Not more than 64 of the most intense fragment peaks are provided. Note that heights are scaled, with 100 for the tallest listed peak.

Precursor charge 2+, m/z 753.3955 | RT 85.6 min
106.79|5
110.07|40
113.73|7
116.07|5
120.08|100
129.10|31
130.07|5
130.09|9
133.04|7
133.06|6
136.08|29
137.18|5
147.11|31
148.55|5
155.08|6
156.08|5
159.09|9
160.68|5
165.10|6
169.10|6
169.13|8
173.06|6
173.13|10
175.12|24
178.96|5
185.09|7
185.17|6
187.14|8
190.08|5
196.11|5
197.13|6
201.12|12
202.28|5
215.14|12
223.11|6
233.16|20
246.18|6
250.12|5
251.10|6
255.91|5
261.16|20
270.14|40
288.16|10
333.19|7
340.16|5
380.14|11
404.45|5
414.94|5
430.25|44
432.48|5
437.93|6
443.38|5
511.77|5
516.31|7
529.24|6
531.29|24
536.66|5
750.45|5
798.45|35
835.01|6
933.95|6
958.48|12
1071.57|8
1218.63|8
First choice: SSIFLC(cam)PAVTPWK (prob. 99%)
Mods: carbamidomethylation on C6
Elemental formula: C71H108N16O18S
Monoisotopic mass: 1504.7748 Da
Precursor mass error: +1.1 ppm
Bond coverage: 8 of 12
Neutral mass: 1504.776 Da
Order not shown by the fragments: S1-I3, P7-V9
Matched peaks: immonium F (120.08), y3 (430.25), b3-18 (270.14), y7 (798.45), y1-18 (129.10), y1 (147.11), y4 (531.29), internal IF (261.16), internal IF-28 (233.16), internal SI (201.12), y8 (958.48), b3 (288.16), internal SI-28 (173.13), immonium W (159.09), y1-17 (130.09), y10 (1218.63), y9 (1071.57), immonium C(cam) (133.04), y2 (333.19), internal PA (169.10)

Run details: Protein digestion was performed with trypsin. Mass spectrometer used: Q Exactive.